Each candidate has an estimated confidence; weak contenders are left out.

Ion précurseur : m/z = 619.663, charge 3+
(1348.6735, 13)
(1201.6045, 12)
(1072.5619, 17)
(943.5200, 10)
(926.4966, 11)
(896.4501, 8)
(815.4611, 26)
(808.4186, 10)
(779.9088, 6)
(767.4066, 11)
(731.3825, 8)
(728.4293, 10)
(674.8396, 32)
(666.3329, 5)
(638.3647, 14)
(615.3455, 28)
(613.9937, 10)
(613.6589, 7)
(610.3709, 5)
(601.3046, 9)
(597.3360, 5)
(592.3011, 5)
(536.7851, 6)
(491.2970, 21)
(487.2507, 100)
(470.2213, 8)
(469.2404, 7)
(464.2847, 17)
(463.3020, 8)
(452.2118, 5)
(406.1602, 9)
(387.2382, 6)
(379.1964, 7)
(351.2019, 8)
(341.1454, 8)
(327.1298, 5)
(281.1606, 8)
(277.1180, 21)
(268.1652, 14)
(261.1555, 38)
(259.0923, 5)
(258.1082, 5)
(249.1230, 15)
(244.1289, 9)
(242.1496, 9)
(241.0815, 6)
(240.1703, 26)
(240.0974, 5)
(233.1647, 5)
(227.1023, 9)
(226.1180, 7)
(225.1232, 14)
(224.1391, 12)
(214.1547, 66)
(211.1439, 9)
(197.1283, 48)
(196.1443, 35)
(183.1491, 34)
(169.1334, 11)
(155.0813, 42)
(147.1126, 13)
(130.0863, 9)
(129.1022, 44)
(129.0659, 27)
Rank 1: QIGPIFEEQSLKPENK
Match confidence: secure, 99%
Mods: none; Formula: C83H133N21O27; Monoisotopic mass: 1855.9680 Da; Intensity explained: 79%; Bonds covered: 13 of 15; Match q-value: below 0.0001
Marked peaks:
(1348.6735, 13) "y11"
(1201.6045, 12) "y10"
(1072.5619, 17) "y9"
(943.5200, 10) "y8"
(926.4966, 11) "y8-NH3"
(896.4501, 8) "b8-H2O"
(815.4611, 26) "y7"
(808.4186, 10) "y14++"
(779.9088, 6) "y13++"
(767.4066, 11) "b7-H2O"
(731.3825, 8) "y12++"
(728.4293, 10) "y6"
(674.8396, 32) "y11++"
(666.3329, 5) "y11-NH3++"
(638.3647, 14) "b6-H2O"
(615.3455, 28) "y5"
(613.9937, 10) "p-H2O+++ 13C"
(613.6589, 7) "p-H2O+++"
(610.3709, 5) "none"
(601.3046, 9) "y10++"
(597.3360, 5) "y5-H2O"
(592.3011, 5) "y10-H2O++"
(536.7851, 6) "y9++"
(491.2970, 21) "b5-H2O"
(487.2507, 100) "y4"
(470.2213, 8) "y4-NH3"
(469.2404, 7) "y4-H2O"
(464.2847, 17) "none"
(463.3020, 8) "none"
(452.2118, 5) "none"
(406.1602, 9) "internal FEE"
(387.2382, 6) "none"
(379.1964, 7) "b4-NH3"
(351.2019, 8) "none"
(341.1454, 8) "internal PEN"
(327.1298, 5) "none"
(281.1606, 8) "b3-H2O"
(277.1180, 21) "internal FE"
(268.1652, 14) "internal IGP"
(261.1555, 38) "y2"
(259.0923, 5) "internal EE"
(258.1082, 5) "internal EQ"
(249.1230, 15) "internal FE-CO"
(244.1289, 9) "y4++"
(242.1496, 9) "b2"
(241.0815, 6) "internal EE-H2O"
(240.1703, 26) "none"
(240.0974, 5) "internal EQ-H2O"
(233.1647, 5) "none"
(227.1023, 9) "internal PE"
(226.1180, 7) "none"
(225.1232, 14) "b2-NH3"
(224.1391, 12) "b2-H2O"
(214.1547, 66) "a2"
(211.1439, 9) "internal PI"
(197.1283, 48) "none"
(196.1443, 35) "none"
(183.1491, 34) "internal PI-CO"
(169.1334, 11) "none"
(155.0813, 42) "internal GP"
(147.1126, 13) "y1"
(130.0863, 9) "y1-NH3"
(129.1022, 44) "y1-H2O"
(129.0659, 27) "none"

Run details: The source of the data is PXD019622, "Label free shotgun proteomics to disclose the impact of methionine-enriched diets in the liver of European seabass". The material is from Dicentrarchus labrax. Sample conditions: material: liver; time: 85 days of feeding. Digest: trypsin. Spectrometer: Q Exactive.